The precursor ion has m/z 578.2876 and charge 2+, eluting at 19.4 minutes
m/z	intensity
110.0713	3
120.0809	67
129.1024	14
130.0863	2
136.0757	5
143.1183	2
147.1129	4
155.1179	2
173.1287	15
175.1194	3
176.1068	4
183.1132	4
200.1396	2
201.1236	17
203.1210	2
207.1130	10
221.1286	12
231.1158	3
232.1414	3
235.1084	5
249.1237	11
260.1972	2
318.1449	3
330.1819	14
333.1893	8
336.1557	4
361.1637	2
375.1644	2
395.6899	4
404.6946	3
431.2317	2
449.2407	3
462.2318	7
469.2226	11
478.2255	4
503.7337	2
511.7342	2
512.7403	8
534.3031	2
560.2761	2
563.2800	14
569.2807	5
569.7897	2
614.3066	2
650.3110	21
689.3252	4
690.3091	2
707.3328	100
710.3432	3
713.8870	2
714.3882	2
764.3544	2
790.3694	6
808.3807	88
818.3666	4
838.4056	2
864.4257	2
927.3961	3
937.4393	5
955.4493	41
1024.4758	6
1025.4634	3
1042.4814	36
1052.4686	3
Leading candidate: LSFTGSTETGR
Match confidence: very high
PTMs: none
Calculated mass: 1154.5568 Da
Intensity explained: 87%
Bonds covered: 10 of 10
Protein match: Aldehyde Dehydrogenase (Celly_1449, F0RIE5)
Position in protein: 230-240
Protein's organism: Cellulophaga lytica
Observed mass: 1154.561 Da
Order not shown by the fragments: none
Peak annotations:
| m/z | ion |
|---|---|
| 707.3328 | y7 |
| 808.3807 | y8 |
| 120.0809 | F immonium |
| 955.4493 | y9 |
| 1042.4814 | y10 |
| 650.3110 | y6 |
| 201.1236 | b2 |
| 173.1287 | a2 |
| 563.2800 | y5 |
| 330.1819 | b3-H2O |
| 221.1286 | int(FT-CO) |
| 469.2226 | y9-H2O²⁺ |
| 249.1237 | int(FT) |
| 207.1130 | int(SF-CO) |
| 512.7403 | y10-H2O²⁺ |
| 333.1893 | y3 |
| 462.2318 | y4 |
| 790.3694 | y8-H2O |
| 1024.4758 | y10-H2O |
| 569.2807 | parent-H2O²⁺ |
| 235.1084 | int(SF) |
| 937.4393 | y9-H2O |
| 395.6899 | y8-H2O²⁺ |
| 336.1557 | int(SFT) |
| 689.3252 | y7-H2O |
| 478.2255 | y9²⁺ |
| 183.1132 | b2-H2O |
| 175.1194 | y1 |
| 404.6946 | y8²⁺ |
| 318.1449 | int(SFT-H2O) |
| 449.2407 | b4 |
| 1025.4634 | y10-NH3 |
| 232.1414 | y2 |
| 431.2317 | b4-H2O |
| 690.3091 | y7-NH3 |

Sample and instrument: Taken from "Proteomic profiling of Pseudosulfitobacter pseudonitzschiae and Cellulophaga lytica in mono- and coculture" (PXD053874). The study covers Cellulophaga lytica and Pseudosulfitobacter pseudonitzschiae. The proteins underwent trypsin digestion. Acquisition: HCD on Orbitrap Exploris 480.